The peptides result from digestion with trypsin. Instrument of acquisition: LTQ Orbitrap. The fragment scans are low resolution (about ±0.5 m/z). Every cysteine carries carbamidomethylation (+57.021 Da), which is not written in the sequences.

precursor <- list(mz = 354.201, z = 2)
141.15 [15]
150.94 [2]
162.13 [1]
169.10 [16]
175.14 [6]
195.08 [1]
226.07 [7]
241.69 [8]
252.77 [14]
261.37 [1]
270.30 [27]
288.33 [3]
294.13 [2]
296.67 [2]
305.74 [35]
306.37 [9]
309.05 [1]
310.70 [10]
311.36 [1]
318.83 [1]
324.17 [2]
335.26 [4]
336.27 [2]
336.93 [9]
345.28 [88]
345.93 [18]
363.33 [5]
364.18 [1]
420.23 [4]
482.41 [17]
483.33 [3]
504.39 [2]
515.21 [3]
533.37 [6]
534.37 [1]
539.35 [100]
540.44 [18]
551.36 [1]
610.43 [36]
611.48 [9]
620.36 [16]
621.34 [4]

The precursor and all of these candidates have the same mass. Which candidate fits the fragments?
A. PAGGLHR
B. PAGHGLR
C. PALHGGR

(B)
A count of matched b and y ions gives 10 for A, 14 for B and 7 for C.

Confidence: 99%
Assigned peaks: 175.14 = y1, 288.33 = y2, 482.41 = y4, 241.69 = y4++, 539.35 = y5, 610.43 = y6, 305.74 = y6++, 169.10 = b2, 226.07 = b3, 363.33 = b4, 420.23 = b5, 533.37 = b6, 141.15 = a2, 335.26 = a4, 270.30 = y5++ or y2-H2O, 364.18 = b4 isotope, 483.33 = y4 isotope, 534.37 = b6 isotope, 540.44 = y5 isotope, 611.48 = y6 isotope